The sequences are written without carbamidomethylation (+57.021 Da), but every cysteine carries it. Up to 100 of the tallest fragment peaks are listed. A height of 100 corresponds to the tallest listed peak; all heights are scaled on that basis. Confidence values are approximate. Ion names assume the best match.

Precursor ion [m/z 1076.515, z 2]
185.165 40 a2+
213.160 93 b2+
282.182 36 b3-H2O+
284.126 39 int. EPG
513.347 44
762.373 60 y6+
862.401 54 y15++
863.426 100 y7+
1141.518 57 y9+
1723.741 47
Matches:
1. VISEPGEAEVFMTPEDFVR	90%
Modifications: none; Calculated monoisotopic mass: 2151.0194 Da; Backbone bonds with an ion: 5 of 18; Source protein: Calcium uptake protein 1, mitochondrial (MICU1, Q9BPX6); Location: 136-154; Protein's organism: Homo sapiens; Order not fixed by the main ion series: V1-I2, S3-E4, P5-V10, F11-M12, P14-R19

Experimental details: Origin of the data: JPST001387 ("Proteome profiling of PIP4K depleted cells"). The sample derives from Homo sapiens. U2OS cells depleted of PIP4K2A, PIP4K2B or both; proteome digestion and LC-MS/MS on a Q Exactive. Sample details: strain: U2OS; material: cells. Enzyme used for proteolysis: trypsin. Instrument used: Q Exactive.